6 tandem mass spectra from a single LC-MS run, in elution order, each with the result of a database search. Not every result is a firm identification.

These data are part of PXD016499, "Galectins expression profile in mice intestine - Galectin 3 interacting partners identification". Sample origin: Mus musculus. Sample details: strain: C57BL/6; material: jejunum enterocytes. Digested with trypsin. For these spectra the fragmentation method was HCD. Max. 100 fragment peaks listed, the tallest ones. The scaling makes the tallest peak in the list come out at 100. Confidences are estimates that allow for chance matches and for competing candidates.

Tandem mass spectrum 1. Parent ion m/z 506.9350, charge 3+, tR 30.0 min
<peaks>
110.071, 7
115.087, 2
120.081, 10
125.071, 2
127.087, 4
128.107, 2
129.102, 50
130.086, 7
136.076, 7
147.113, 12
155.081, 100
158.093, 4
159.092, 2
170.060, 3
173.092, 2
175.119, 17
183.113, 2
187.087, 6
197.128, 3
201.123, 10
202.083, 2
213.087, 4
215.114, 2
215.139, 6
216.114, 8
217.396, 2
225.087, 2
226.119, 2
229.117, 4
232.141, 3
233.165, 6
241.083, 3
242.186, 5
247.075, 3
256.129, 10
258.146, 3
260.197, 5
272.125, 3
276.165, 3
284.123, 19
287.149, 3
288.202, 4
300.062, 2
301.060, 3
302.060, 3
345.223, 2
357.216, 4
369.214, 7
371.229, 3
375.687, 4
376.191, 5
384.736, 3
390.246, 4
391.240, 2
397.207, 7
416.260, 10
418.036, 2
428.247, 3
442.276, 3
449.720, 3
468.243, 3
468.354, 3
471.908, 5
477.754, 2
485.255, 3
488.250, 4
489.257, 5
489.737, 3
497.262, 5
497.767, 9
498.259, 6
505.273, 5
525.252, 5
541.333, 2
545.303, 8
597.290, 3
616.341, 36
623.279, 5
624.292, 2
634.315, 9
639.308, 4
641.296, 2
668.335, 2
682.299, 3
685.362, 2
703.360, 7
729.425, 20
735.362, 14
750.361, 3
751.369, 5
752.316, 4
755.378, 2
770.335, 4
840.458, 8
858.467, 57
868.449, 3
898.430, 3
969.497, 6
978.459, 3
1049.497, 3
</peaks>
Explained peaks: none made
Sequences that fit: not identified

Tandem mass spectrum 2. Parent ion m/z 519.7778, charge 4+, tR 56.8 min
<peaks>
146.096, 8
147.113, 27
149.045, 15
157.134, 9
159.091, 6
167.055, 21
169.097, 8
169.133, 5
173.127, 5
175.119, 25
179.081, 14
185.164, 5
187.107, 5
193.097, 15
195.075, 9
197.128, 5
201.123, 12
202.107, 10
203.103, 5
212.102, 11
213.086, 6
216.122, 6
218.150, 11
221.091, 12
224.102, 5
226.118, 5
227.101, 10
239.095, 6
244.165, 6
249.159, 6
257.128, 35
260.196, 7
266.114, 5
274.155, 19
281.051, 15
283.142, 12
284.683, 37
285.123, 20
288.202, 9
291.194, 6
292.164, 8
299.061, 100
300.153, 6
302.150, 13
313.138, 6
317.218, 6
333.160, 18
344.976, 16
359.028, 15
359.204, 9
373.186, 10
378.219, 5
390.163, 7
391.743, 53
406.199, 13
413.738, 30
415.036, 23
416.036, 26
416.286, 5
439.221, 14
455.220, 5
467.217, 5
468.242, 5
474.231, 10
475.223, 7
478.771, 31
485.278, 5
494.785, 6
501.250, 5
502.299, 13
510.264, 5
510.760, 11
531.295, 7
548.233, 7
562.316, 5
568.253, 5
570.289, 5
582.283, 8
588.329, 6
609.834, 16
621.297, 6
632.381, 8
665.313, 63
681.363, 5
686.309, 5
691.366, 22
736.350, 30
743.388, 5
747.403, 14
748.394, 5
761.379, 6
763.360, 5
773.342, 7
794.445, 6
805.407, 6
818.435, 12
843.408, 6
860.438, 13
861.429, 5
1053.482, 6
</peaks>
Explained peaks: 147.113 y1 +K; 218.150 y2 +A; 317.218 y3 +V; 416.286 y4 +V; 494.785 y9(2+); 609.834 y11(2+) +TE; 691.366 y12(2+) +Y; 805.407 y14(2+) +DI; 212.102 b2 +NP; 283.142 b3 +A; 582.283 b6 +IAD; 201.123 y2-NH3; 195.075 b2-NH3; 266.114 b3-NH3; 378.219 b4-H2O
Sequences that fit:
1. NPAIADIYTEHAHQVVVAK (0.90)
Cleavages seen: 11 of 18
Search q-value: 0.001

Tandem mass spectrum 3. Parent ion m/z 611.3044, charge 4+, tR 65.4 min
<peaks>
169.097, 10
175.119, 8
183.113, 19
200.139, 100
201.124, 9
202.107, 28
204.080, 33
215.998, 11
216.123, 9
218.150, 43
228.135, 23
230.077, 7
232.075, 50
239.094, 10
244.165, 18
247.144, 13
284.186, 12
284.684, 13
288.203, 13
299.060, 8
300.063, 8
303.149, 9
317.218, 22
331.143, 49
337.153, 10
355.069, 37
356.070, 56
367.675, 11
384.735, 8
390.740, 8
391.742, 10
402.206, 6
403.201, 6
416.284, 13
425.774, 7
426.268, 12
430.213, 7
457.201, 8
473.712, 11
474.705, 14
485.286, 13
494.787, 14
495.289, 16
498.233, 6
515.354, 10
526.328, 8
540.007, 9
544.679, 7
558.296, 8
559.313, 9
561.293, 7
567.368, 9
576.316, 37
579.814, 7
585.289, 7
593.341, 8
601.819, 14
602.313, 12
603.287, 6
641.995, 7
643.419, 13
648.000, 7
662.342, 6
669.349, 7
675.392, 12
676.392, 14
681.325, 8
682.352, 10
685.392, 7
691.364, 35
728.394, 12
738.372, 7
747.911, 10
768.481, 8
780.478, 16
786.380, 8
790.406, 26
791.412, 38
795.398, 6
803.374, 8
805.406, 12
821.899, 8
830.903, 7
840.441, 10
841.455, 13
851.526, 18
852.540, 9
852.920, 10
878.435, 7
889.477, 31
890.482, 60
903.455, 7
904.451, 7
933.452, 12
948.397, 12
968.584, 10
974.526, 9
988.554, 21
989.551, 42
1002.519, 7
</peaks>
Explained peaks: 218.150 y2 +AK; 317.218 y3 +V; 416.284 y4 +V; 515.354 y5 +V; 643.419 y6 +Q; 780.478 y7 +H; 390.740 y7(2+); 851.526 y8 +A; 988.554 y9 +H; 494.787 y9(2+); 559.313 y10(2+) +E; 691.364 y12(2+) +YT; 747.911 y13(2+) +I; 852.920 y15(2+) +AD[Cation:Al]; 228.135 b2 +NI; 457.201 b4 +DN; 738.372 b7 +PAI; 948.397 b9 +AD[Cation:Al]; 201.124 y2-NH3; 682.352 y12-H2O(2+); 791.412 b8-H2O; 200.139 a2; 426.268 int QVVV; 495.289 y9(2+) 13C
Sequences that fit:
1. NIDNPAIADIYTEHAHQVVVAK with an aluminium ion in place of three protons (+23.958 Da) (unlocalised) (0.90)

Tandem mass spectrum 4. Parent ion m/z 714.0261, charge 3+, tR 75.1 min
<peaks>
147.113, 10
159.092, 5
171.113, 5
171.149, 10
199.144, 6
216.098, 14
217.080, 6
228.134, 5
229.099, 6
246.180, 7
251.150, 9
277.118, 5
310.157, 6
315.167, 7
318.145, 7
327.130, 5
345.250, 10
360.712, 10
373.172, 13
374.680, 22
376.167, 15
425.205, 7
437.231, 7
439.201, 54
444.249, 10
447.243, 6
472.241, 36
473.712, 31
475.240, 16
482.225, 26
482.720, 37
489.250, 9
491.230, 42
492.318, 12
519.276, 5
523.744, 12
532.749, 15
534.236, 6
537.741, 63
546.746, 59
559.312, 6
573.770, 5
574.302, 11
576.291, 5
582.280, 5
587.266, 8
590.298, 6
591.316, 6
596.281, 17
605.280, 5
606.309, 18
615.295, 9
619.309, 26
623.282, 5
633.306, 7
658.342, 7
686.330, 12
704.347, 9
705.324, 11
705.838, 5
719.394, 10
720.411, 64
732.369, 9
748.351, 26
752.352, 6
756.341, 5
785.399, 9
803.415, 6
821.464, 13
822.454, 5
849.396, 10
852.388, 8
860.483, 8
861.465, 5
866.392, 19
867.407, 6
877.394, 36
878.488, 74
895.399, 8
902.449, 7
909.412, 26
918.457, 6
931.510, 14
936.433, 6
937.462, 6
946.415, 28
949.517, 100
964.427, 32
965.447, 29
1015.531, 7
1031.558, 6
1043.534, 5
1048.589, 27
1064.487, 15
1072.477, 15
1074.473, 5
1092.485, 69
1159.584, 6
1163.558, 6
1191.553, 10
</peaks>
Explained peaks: none made
Sequences that fit: no confident match

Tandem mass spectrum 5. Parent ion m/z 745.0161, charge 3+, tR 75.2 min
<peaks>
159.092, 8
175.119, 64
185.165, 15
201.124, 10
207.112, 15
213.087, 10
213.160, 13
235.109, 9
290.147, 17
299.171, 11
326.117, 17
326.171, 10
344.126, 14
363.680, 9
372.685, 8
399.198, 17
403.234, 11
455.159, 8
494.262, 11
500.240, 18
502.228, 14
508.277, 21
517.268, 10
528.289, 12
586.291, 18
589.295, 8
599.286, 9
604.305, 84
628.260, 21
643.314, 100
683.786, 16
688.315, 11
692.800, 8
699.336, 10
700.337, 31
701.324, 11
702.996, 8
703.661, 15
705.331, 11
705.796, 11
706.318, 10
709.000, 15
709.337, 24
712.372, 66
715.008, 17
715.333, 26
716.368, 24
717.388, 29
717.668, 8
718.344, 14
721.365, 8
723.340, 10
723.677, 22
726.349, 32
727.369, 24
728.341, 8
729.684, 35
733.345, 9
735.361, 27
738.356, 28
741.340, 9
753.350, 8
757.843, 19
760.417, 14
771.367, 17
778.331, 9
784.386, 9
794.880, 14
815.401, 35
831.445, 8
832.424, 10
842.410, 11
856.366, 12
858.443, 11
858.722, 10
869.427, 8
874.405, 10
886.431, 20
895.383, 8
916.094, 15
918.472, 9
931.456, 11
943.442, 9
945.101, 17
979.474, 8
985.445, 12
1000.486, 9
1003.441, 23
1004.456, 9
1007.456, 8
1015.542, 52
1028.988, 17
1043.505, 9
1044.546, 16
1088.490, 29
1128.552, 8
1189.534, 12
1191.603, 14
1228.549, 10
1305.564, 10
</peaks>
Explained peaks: 175.119 y1 +R; 290.147 y2 +D; 403.234 y3 +L; 517.268 y4 +N; 604.305 y5 +S; 717.388 y6 +I; 856.366 y7 +D[Cation:Al]; 1003.441 y8 +F; 502.228 y8(2+); 1189.534 y10 +SV; 528.289 b6; 643.314 b7 +D; 372.685 b8(2+) +T; 815.401 b9 +A; 886.431 b10 +A; 500.240 y4-NH3; 586.291 y5-H2O; 1228.549 y11-H2O; 726.349 b8-H2O; 363.680 b8-H2O(2+); 399.198 b9-H2O(2+); 858.443 a10
Sequences that fit:
1. RGTGGVDTAATGSVFDISNLDR plus an aluminium ion in place of three protons (+23.958 Da), site not determined (0.90)

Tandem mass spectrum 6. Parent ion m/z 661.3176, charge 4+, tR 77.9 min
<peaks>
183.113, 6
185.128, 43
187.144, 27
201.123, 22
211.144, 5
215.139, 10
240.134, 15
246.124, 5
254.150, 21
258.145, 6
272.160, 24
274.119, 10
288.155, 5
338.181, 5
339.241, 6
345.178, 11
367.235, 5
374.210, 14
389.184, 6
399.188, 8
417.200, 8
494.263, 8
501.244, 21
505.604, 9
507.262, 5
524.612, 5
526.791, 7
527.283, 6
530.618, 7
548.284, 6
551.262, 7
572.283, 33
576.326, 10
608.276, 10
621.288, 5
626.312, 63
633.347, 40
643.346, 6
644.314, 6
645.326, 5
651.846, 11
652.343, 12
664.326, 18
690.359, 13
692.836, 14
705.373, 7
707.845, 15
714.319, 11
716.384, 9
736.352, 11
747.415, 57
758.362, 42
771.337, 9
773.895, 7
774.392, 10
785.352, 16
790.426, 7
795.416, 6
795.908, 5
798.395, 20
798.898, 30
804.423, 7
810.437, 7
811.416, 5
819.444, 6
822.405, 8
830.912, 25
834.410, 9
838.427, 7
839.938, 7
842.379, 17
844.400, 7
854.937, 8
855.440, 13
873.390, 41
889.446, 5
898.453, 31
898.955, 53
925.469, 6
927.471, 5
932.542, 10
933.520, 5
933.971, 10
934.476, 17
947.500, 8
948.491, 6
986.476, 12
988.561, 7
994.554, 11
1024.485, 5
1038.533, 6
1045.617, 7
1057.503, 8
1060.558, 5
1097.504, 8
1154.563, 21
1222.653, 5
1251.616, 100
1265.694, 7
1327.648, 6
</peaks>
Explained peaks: 790.426 y8; 1327.648 y13; 664.326 y13(2+); 707.845 y14(2+) +S; 844.400 y16(2+) +SW; 608.276 b6; 771.337 b7 +Y; 842.379 b8 +A; 274.119 y6-NH3(2+); 927.471 y18-H2O(2+); 1024.485 b10-H2O
Sequences that fit:
1. AH[Carbamidomethyl]DGGIYAISWSPDSTHLLSASGDK (0.15)
2. AHD[Carbamidomethyl]GGIYAISWSPDSTHLLSASGDK (0.10)
3. [Carbamidomethyl]-AHDGGIYAISWSPDSTHLLSASGDK (0.10)
Same sequence; the site is what is uncertain.